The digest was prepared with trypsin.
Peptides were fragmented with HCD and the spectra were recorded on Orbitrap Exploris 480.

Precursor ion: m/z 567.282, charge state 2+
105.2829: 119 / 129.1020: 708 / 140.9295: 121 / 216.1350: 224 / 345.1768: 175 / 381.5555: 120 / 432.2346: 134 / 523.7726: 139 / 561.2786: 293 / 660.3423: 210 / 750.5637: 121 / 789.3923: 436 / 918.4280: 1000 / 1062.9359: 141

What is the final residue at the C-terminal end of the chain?
That is arginine (R).

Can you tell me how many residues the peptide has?
9 residues long.

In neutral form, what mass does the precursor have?
1132.549 Da, from (m/z − 1.00728) × 2.

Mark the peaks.
ion	m/z
y3	432.2346
y4	561.2786
y5	660.3423
y6	789.3923
y7	918.4280
y8^2	523.7726
b2	216.1350
b3	345.1768

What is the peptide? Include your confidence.
SKEEVEAWR
Conf.: high, 99%

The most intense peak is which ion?
m/z 918.4280 represents y7, namely the last 7 residues (EEVEAWR), charge 1+.

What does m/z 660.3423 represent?
At m/z 660.3423: y5, corresponding to the last 5 residues (VEAWR), charge 1+.

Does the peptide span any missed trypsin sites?
Missed after K2; count 1.